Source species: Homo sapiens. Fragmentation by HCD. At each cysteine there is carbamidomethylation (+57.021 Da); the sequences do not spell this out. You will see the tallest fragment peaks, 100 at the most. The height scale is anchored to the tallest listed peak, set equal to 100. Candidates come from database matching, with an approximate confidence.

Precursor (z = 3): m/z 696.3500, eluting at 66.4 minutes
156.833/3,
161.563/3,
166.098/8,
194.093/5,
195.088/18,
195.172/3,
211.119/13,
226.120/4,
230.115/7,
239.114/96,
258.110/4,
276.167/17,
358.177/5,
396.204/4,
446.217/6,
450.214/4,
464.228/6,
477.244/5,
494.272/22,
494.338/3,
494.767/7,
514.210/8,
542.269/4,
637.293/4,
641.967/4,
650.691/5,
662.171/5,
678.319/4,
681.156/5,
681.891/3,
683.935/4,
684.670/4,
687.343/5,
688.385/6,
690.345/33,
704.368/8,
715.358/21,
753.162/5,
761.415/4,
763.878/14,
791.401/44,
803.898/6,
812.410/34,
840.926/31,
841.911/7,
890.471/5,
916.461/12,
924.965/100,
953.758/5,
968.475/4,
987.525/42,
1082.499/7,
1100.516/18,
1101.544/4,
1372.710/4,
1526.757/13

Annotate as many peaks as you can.
- a(2), 211.119
- int. PAG, 226.120
- b(2), 239.114
- y(2), 276.167
- b(8)++, 358.177
- y(7)++, 396.204
- b(5)-H2O, 446.217
- b(10)++, 450.214
- b(5), 464.228
- int. PAGPPG, 477.244
- y(9)++, 494.272
- y(13)-NH3++, 678.319
- y(6)-NH3, 687.343
- p-H2O+++, 690.345
- y(6), 704.368
- b(8), 715.358
- y(15)++, 763.878
- y(7), 791.401
- y(16)-NH3++, 803.898
- b(9), 812.410
- y(17)++, 840.926
- b(18)++, 841.911
- y(8), 890.471
- y(19)-NH3++, 916.461
- y(19)++, 924.965
- b(11)-H2O, 968.475
- y(9), 987.525
- b(12)-H2O, 1082.499
- b(12), 1100.516
- y(10), 1101.544
- y(15), 1526.757

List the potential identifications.
HTPAGPPGPSSNPVSNGKETR
Reliability: near certain

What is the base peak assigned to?
The peak at m/z 924.965 comes from y(19)++, that is, the last 19 residues (PAGPPGPSSNPVSNGKETR), charge 2+.

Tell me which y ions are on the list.
y2, y6, y7, y8, y9, y10, y15, y17 and y19.

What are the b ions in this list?
b2, b5, b8, b9, b10, b12 and b18.

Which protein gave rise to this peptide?
SOSS complex subunit B1 (NABP2, Q9BQ15), residues 186 to 206.